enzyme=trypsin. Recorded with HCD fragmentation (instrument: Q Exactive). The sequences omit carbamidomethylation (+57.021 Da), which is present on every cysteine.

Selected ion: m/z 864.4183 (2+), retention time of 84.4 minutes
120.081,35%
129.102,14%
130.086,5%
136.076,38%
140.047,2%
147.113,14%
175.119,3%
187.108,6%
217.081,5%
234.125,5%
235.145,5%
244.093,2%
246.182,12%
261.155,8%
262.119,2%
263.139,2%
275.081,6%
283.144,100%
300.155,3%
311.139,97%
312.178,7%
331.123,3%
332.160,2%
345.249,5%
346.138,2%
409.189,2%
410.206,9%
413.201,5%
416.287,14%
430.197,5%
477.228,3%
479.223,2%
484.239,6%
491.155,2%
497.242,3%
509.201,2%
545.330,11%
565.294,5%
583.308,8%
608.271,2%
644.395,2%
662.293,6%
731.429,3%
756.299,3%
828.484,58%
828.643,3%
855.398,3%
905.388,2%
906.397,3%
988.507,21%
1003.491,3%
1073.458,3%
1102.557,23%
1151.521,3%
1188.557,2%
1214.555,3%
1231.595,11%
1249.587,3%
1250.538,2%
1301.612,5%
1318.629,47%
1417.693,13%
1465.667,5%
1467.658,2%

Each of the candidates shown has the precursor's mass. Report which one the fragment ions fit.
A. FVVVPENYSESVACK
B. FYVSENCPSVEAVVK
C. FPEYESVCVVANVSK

B, namely FYVSENCPSVEAVVK. b and y ion matches: 1 for A, 16 for B and 1 for C.

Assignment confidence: 0.99
Matched peaks:
147.113 → y1+
246.182 → y2+
345.249 → y3+
416.287 → y4+
545.330 → y5+
644.395 → y6+
731.429 → y7+
828.484 → y8+
988.507 → y9+
1102.557 → y10+
1231.595 → y11+
1318.629 → y12+
1417.693 → y13+
311.139 → b2+
410.206 → b3+
497.242 → b4+
129.102 → y1-H2O+
130.086 → y1-NH3+
1214.555 → y11-NH3+
1301.612 → y12-NH3+
479.223 → b4-H2O+
608.271 → b5-H2O+
283.144 → a2+
187.108 → int VS
217.081 → int SE
235.145 → int YV-CO
244.093 → int EN
263.139 → int YV
275.081 → int NC
300.155 → int VEA
331.123 → int SEN
413.201 → int PSVE
484.239 → int PSVEA
491.155 → int SENC
583.308 → int PSVEAV
120.081 → Imm-F
136.076 → Imm-Y